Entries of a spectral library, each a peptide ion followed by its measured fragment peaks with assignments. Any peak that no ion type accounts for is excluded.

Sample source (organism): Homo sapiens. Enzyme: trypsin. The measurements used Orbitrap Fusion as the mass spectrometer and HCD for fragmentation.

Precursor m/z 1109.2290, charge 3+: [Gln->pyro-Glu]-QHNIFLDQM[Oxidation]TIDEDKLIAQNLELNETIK
1. 228.13(4) = int(NI)
2. 244.13(4) = int(DK)
3. 249.10(30) = b2
4. 260.20(5) = y2
5. 335.15(7) = a3
6. 361.24(9) = y3
7. 363.14(100) = b3
8. 448.23(67) = a4
9. 476.23(95) = b4
10. 490.29(7) = y4
11. 595.30(13) = a5
12. 604.33(14) = y5
13. 623.29(51) = b5
14. 717.42(17) = y6
15. 736.38(18) = b6
16. 813.97(5) = y14++
17. 834.38(4) = b7-NH3
18. 846.45(18) = y7
19. 851.40(20) = b7
20. 936.00(4) = y16++
21. 959.54(13) = y8
22. 962.44(8) = b8-NH3
23. 970.96(8) = b16++
24. 979.46(13) = b8
25. 993.52(6) = y17++
26. 1027.50(4) = b17++
27. 1073.58(26) = y9
28. 1103.55(7) = precursor-NH3+++
29. 1126.50(9) = b9
30. 1184.61(13) = y10-NH3
31. 1201.64(26) = y10
32. 1209.54(6) = b10-H2O
33. 1227.55(5) = b10
34. 1229.63(10) = y21-NH3++
35. 1238.15(6) = y21++
36. 1238.64(11) = y21++ isotope
37. 1263.65(8) = y22-CH4SO++
38. 1272.68(80) = y11
39. 1295.65(15) = y22++
40. 1320.19(9) = y23-CH4SO++
41. 1322.62(7) = b11-H2O
42. 1340.63(7) = b11
43. 1343.68(6) = y23-NH3++
44. 1352.20(18) = y23++
45. 1385.76(44) = y12
46. 1425.72(29) = y24++
47. 1455.66(9) = b12
48. 1482.27(5) = y25++
49. 1482.76(9) = y25++ isotope
50. 1498.84(22) = y13
51. 1539.29(4) = y26++
52. 1584.70(4) = b13
53. 1626.93(6) = y14
54. 1699.73(8) = b14
55. 1741.97(5) = y15
56. 1871.01(5) = y16
Probability correct: 99%